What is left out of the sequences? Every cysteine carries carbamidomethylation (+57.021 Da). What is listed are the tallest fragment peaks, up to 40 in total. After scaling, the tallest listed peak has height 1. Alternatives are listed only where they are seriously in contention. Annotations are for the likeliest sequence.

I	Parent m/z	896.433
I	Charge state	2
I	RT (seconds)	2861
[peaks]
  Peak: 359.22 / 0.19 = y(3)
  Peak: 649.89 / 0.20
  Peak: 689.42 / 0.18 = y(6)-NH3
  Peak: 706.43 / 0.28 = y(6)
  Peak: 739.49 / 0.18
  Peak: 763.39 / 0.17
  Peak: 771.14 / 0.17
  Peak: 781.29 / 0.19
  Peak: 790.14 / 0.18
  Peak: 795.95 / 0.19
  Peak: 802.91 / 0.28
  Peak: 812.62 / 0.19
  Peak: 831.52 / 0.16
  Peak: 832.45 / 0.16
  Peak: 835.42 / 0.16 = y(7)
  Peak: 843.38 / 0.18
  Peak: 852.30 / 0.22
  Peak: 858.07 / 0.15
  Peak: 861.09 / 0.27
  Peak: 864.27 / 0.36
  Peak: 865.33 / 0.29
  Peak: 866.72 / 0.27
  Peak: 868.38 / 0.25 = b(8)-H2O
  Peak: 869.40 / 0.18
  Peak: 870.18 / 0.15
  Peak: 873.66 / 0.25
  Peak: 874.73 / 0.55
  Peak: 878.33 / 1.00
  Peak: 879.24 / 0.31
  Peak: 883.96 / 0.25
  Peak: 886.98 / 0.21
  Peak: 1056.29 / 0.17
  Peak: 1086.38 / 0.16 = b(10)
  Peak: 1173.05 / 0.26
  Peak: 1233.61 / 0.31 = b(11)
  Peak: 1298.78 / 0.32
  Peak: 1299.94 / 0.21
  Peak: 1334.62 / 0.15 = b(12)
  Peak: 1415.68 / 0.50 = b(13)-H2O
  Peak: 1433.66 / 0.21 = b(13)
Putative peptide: [+27.9949]-SGCIVNNLAEFTVDPK, 35%; else none of these, 65%

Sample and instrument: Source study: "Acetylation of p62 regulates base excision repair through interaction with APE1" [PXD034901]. Organism of origin: Homo sapiens. Sample details: material: cells; genotype: Flag-p62 K264Q (acetylation-mimic) expression; treatment: pull-down bait Flag-p62-K264Q; extract: Flag-M2 affinity purification. Protease for the digest: trypsin. Fragment spectra were generated by CID and measured on LTQ Orbitrap Elite. MS2 resolution: low (0.5 m/z tolerance).